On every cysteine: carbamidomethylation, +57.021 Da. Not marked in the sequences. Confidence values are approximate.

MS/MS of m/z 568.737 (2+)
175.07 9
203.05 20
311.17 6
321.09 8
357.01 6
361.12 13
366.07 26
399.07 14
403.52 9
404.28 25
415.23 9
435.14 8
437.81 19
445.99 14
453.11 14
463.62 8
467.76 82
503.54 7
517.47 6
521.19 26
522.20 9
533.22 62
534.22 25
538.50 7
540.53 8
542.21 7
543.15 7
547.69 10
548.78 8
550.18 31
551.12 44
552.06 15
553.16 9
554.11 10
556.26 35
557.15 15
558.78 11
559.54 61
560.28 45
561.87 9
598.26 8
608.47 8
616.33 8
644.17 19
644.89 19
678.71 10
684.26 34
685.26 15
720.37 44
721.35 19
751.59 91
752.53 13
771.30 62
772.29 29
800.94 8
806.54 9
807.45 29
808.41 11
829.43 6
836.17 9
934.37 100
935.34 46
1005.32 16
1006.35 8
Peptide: MAYSYCWR
Conf.: firm, 99%
Competing matches: nothing close
Share of listed intensity explained: 43% | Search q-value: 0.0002 | Neutral mass: 1135.459 Da | Residues the ladder does not order: W7-R8
Peaks accounted for: 175.07: y(1) or a(2), 203.05: b(2), 361.12: y(2), 366.07: b(3), 435.14: b(4)-H2O, 453.11: b(4), 467.76: y(6)²⁺, 521.19: y(3), 522.20: y(3) iso1, 559.54: p-H2O²⁺, 598.26: b(5)-H2O, 616.33: b(5), 684.26: y(4), 685.26: y(4) iso1, 771.30: y(5), 772.29: y(5) iso1, 934.37: y(6), 935.34: y(6) iso1, 1005.32: y(7), 1006.35: y(7) iso1

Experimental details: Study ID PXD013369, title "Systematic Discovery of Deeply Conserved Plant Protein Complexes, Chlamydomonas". The sample derives from Chlamydomonas reinhardtii. Recorded for this sample: run type: fraction series; strain: UTEX 2337 (cell wall-less); material: whole cells; extract: nuclear extract (CelLytic PN kit); method: size exclusion fractionation (BioSep-SEC-s4000), Orbitrap Fusion; fraction: 14. Protease for the digest: trypsin. Fragments were measured at unit resolution, so match them within 0.5 m/z.